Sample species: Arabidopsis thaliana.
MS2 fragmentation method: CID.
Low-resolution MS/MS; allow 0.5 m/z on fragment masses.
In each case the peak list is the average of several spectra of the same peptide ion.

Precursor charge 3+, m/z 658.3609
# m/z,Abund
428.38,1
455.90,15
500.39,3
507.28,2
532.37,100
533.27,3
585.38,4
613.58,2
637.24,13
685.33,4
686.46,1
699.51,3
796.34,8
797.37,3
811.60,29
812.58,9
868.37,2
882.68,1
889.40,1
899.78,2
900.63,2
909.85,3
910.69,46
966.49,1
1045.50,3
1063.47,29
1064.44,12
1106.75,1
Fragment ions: 507.28 is y4; 796.34 is y6 +C(cam)E; 966.49 is y8 +VA; 1063.47 is y9 +P; 532.37 is y9 2+; 585.38 is b4; 811.60 is b6 +LI; 910.69 is b7 +V; 455.90 is b7 2+; 1106.75 is b9 +PV; 1045.50 is y9-H2O; 797.37 is y6 M+1; 812.58 is b6 M+1; 1064.44 is y9 M+1
Best hit: (itraq4)-IVVELIVPVAC(cam)EQGM(ox)R - confident
Molecular formula: C83[13C]3H149N22[15N]O25S2 | Matched intensity: 87% | Bonds covered: 7 of 15 | Organism: Arabidopsis thaliana